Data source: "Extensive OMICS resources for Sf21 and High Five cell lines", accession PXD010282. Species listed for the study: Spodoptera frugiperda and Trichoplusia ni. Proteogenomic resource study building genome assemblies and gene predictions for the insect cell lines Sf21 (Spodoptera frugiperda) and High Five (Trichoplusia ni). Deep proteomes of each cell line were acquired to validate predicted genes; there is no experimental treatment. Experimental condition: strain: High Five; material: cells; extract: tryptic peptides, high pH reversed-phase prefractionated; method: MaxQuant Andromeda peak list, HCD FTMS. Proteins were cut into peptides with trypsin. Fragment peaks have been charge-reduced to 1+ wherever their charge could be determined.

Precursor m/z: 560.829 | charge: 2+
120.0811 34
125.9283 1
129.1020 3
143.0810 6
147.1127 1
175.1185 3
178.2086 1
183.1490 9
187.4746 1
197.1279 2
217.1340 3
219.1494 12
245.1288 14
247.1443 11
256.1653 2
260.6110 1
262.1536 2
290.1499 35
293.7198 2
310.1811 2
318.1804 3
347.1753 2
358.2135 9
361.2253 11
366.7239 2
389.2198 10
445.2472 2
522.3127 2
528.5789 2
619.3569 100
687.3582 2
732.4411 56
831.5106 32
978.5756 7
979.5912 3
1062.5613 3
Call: AAFVLPTFVR
Estimated confidence: 99%
Chemical formula: C55H85N13O12
Calculated mass: 1119.6441 Da
Protein: Spermidine synthase (LOC113497424, A0A7E5VXC7)
Protein positions: 274-283
Protein's organism: Trichoplusia ni
Observed mass: 1119.643 Da
Residues the ladder does not order: P6-V9
Assignments:
  120.0811 Imm-F
  143.0810 b2
  175.1185 y1
  219.1494 FV-CO internal
  247.1443 FV internal
  262.1536 a3
  290.1499 b3
  310.1811 y5 2+
  318.1804 AFV internal
  358.2135 y6-NH3 2+
  361.2253 a4
  366.7239 y6 2+
  389.2198 b4
  445.2472 PTFV internal
  619.3569 y5
  732.4411 y6
  831.5106 y7
  978.5756 y8